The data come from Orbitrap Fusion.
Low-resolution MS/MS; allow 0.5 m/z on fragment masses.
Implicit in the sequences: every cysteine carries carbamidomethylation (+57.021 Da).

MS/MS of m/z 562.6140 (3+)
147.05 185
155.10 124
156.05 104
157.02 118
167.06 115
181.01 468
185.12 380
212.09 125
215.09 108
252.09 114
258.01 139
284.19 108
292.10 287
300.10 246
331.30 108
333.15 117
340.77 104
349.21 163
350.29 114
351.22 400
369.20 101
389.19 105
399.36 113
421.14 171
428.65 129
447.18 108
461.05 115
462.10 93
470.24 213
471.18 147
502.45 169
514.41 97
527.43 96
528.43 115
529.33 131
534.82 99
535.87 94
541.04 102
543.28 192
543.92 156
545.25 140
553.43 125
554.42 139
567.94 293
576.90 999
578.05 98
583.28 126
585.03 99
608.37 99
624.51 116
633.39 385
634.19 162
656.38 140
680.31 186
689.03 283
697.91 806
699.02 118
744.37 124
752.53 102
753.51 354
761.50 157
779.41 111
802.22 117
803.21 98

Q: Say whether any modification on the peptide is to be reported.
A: Yes, as follows: a heavy SILAC label on R13 and a heavy SILAC label on R14.

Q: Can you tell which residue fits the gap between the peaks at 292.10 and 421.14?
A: Observed difference: 129.04. Matching residue: glutamate (E). Residue mass: 129.04.

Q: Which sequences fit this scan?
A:
- YQELPNSGPPHDR[+10.0083]R[+10.0083]	confident, 99%

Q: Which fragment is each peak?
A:
y10 2+ 576.90
y12 2+ 697.91
y2 351.22
y11 2+ 633.39
y1 185.12
b2 292.10
b3 421.14
y9 2+ 528.43
y6-H2O 779.41

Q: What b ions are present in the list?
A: b2 and b3.

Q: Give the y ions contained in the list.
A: y1, y2, y9, y10, y11 and y12.

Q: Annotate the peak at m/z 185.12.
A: The signal at m/z 185.12 is annotated y1: the last residue (R), charge 1+.

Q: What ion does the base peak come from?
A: m/z 576.90 is identified as y10 2+, representing the last 10 residues (PNSGPPHDRR), charge 2+.